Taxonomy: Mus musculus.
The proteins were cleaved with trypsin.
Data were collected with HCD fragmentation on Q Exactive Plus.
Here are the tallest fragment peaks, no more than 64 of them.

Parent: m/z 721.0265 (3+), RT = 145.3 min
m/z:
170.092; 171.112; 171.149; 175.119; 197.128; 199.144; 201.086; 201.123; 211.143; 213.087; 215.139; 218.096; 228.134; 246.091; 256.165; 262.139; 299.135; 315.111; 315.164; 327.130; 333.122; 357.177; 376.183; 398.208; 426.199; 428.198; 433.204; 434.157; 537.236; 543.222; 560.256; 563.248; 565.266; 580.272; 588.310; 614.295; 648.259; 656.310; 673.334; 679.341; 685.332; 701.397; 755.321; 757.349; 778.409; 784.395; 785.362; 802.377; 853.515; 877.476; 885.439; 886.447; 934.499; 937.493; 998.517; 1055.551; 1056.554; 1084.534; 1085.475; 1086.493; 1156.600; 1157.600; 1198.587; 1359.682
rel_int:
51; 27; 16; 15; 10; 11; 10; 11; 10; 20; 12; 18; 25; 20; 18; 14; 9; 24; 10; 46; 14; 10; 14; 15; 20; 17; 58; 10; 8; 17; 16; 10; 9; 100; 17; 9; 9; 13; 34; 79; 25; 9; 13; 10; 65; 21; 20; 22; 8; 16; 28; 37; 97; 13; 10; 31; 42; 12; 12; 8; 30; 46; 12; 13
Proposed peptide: [Carbamidomethyl]-GMSLNLEPDNVGVVVFGNDK
Reliability: 0.55
Other candidates: GM[Carbamidomethyl]SLNLEPDNVGVVVFGNDK (prob. 0.10)
These differ only in where the modification sits.
Neutral mass: 2160.058 Da
Peak assignments, taking the likeliest candidate: 580.272 -> y5, 934.499 -> y9, 679.341 -> y6, 778.409 -> y7, 433.204 -> y4, 327.130 -> int(PDN), 673.334 -> b6, 228.134 -> int(LN), 315.111 -> b3-H2O, 802.377 -> b7, 426.199 -> int(PDNV), 213.087 -> int(PD), 246.091 -> b2, 256.165 -> int(VGV), 218.096 -> a2, 428.198 -> b4-H2O, 543.222 -> b5-NH3, 171.149 -> int(VV-CO), 877.476 -> y8, 262.139 -> y2, 376.183 -> y3, 333.122 -> b3, 656.310 -> b6-NH3, 1359.682 -> y13, 201.123 -> int(SL), 199.144 -> int(VV), 357.177 -> int(NLE), 315.164 -> int(SLN), 563.248 -> y5-NH3